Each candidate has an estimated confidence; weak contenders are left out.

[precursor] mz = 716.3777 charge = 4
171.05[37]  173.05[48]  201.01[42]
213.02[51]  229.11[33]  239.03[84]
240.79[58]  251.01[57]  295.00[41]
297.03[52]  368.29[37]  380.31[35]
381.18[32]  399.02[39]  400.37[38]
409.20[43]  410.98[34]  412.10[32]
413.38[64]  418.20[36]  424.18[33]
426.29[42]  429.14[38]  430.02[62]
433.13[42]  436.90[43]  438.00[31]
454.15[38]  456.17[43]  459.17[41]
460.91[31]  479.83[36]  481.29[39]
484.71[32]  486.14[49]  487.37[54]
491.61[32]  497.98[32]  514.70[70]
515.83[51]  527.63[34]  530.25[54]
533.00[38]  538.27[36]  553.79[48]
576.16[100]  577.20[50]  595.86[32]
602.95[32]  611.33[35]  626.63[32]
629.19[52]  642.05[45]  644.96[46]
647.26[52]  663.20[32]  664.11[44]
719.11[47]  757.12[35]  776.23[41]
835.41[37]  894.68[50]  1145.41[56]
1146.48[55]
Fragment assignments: a2 at 173.05 | b2 at 201.01 | y4 at 418.20 | y6 at 576.16 | y6 isotope at 577.20 | y14^2+ at 642.05 | y7 at 647.26 | b6 at 663.20 | b7 at 776.23 | y19^2+ at 894.68 | y13 at 1145.41
Top candidate: LSM[Oxidation]ESVLVTVTATMTHGSALVAAGTEAAK
Confidence in the match: fairly confident, 90%
Could also be: none found
PTMs: oxidation on M3
Calculated monoisotopic mass: 2861.4514 Da
Bond coverage: 9 of 28
Protein match: Uncharacterized protein ORF123 (ORF123, F1D1E6)
Observed mass: 2861.482 Da
Residues whose order the peaks leave open: L1-S2, M3-V6, V8-V10, T11-T15, G17-A22, G24-T25, E26-K29

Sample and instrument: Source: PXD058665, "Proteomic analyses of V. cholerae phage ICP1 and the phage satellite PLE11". The study covers Vibrio cholerae O1 biovar El Tor str. N16961 and Vibrio phage ICP1_2006_E. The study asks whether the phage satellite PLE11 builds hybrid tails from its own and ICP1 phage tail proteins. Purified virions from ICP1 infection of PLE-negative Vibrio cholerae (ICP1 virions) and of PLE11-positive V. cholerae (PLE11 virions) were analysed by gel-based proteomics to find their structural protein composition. The enzyme used for digestion was trypsin. How were the spectra acquired? On Orbitrap Fusion Lumos, using HCD. Fragment masses are of low resolution, good to about 0.5 m/z.